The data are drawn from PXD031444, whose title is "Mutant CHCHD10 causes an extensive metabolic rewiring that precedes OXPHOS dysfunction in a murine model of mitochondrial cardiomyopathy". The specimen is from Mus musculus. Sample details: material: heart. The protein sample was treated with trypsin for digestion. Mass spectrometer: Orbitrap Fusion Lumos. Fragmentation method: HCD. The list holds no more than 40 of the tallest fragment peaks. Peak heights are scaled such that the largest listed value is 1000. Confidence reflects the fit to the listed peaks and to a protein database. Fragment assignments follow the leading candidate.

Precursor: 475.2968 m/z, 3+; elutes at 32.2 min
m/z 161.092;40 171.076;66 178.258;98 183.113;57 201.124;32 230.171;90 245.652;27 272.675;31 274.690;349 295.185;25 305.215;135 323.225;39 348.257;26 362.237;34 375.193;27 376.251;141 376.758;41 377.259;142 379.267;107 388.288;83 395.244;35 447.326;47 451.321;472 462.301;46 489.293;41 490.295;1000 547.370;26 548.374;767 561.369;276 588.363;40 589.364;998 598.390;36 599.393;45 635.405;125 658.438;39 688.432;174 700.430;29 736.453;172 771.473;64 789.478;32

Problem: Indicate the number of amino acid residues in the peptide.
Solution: 8 residues in total.

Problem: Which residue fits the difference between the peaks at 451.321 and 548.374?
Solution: A difference of 97.053 is observed; it matches proline (P), residue mass 97.053.

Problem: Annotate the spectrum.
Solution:
- y1, 451.321
- y2, 548.374
- y2 2+, 274.690
- y3, 635.405
- y4, 736.453
- b1, 376.251
- b2, 490.295
- b3, 589.364
- b4, 688.432
- b5, 789.478
- b5-H2O, 771.473
- a1, 348.257
- a2, 462.301
- a3, 561.369
- int(VT-H2O), 183.113
- int(VT), 201.124
- whole tag, 305.215

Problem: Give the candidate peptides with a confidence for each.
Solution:
- [TMTpro]-ANVVTSPK[TMTpro], confident, 99%

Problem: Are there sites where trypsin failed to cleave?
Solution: Missed sites: 0.

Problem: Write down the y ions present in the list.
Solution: y1, y2, y3 and y4.